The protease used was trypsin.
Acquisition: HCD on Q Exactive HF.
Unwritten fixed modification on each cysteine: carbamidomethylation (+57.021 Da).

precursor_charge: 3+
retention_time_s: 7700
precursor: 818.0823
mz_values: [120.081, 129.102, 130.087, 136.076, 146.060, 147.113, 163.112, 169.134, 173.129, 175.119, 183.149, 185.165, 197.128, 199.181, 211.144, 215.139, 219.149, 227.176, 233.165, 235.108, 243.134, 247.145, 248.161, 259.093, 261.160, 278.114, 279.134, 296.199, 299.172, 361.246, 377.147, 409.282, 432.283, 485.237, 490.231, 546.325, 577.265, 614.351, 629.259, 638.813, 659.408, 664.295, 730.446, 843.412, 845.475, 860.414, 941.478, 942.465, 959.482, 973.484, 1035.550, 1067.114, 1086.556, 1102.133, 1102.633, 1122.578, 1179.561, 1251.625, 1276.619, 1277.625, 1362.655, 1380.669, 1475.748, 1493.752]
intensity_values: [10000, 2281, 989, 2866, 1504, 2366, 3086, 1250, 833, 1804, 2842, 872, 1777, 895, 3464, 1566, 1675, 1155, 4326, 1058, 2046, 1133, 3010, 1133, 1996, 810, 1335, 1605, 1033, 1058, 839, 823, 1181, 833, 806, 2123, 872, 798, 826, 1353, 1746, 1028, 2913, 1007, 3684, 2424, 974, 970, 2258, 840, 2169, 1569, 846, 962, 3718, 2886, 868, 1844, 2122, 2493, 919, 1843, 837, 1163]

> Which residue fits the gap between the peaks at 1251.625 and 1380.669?
The residue matching the gap of 129.044 is glutamate (E), residue mass 129.043.

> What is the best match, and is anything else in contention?
LFNDSSPVVLEESW[Trp->Kynurenin]DALNAITK (prob. 0.90)

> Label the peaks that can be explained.
147.113 (y(1)), 248.161 (y(2)), 361.246 (y(3)), 432.283 (y(4)), 546.325 (y(5)), 659.408 (y(6)), 730.446 (y(7)), 845.475 (y(8)), 1035.550 (y(9)), 1122.578 (y(10)), 1251.625 (y(11)), 1380.669 (y(12)), 1493.752 (y(13)), 261.160 (b(2)), 490.231 (b(4)), 577.265 (b(5)), 664.295 (b(6)), 860.414 (b(8)), 959.482 (b(9)), 129.102 (y(1)-H2O), 130.087 (y(1)-NH3), 1362.655 (y(12)-H2O), 1475.748 (y(13)-H2O), 973.484 (y(18)-NH3(2+)), 941.478 (b(9)-H2O), 942.465 (b(9)-NH3), 233.165 (a(2)), 169.134 (PV-CO internal), 197.128 (PV internal), 215.139 (IT internal), 243.134 (LE internal), 259.093 (EE internal), 278.114 (SW[Trp->Kynurenin] internal), 296.199 (PVV internal), 299.172 (ALN internal), 377.147 (FND internal), 409.282 (PVVL internal), 120.081 (immonium F)

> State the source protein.
Stalled ribosome sensor GCN1 (GCN1, Q92616), residues 2200 to 2221.

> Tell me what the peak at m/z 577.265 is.
At m/z 577.265: b(5), corresponding to the first 5 residues (LFNDS), charge 1+.

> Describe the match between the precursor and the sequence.
The mass error is +3.3 ppm, as the calculated m/z is 818.0796.

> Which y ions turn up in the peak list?
y1, y2, y3, y4, y5, y6, y7, y8, y9, y10, y11, y12 and y13.